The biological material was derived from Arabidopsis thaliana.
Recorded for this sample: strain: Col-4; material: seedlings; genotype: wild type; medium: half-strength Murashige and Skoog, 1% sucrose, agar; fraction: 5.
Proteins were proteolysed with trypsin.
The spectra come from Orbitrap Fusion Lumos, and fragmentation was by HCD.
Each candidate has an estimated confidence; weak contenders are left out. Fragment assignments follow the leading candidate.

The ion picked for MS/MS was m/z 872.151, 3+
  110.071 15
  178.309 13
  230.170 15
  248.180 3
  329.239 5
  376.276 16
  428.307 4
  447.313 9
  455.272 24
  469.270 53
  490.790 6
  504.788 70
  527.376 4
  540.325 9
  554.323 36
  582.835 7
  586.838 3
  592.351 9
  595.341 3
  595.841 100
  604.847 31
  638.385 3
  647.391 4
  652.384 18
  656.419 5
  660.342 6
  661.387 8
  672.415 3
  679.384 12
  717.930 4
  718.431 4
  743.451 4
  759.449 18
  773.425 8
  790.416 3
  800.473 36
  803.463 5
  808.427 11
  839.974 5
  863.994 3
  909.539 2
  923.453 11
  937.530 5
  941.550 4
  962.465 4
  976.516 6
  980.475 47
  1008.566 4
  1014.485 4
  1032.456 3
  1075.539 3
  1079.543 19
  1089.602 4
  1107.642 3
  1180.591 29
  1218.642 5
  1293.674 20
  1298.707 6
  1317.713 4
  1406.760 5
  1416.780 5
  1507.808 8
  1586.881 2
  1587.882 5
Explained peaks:
* 376.276 = y1 +K(+229.16)
* 592.351 = y3 +SE
* 679.384 = y4 +S
* 808.427 = y5 +E
* 923.453 = y6 +D
* 980.475 = y7 +G
* 1079.543 = y8 +V
* 1180.591 = y9 +T
* 1293.674 = y10 +L
* 1406.760 = y11 +I
* 1507.808 = y12 +T
* 672.415 = b4
* 743.451 = b5 +A
* 800.473 = b6 +G
* 937.530 = b7 +H
* 469.270 = b7++
* 1008.566 = b8 +A
* 504.788 = b8++
* 1107.642 = b9 +V
* 554.323 = b9++
* 604.847 = b10++ +T
* 661.387 = b11++ +I
* 717.930 = b12++ +L
* 790.416 = y5-H2O
* 962.465 = y7-H2O
* 595.841 = b10-H2O++
* 652.384 = b11-H2O++
* 759.449 = b13-H2O++
* 909.539 = a7
* 110.071 = imm. H
* 230.170 = cleaved tag
* 718.431 = b12++ isotope
Assignment: (+229.16)-ELLSAGHAVTILTVGDESSEK(+229.16) [firm]
Elemental formula: C108[13C]8H194N26[15N]2O39
Explained intensity: 78%
Bonds covered: 16 of 20
Order not fixed by the main ion series: E1-S4, S19-E20
Probable second peptide in the scan: (+229.16)-VVVELGDEIDAK(+229.16) (2+, m/z 873.01): b2 428.307, y2 447.313, b3 527.376, b4 656.419, b7 941.550, y7 976.516, y8 1089.602, y9 1218.642, b10 1298.707, y10 1317.713, y11 1416.780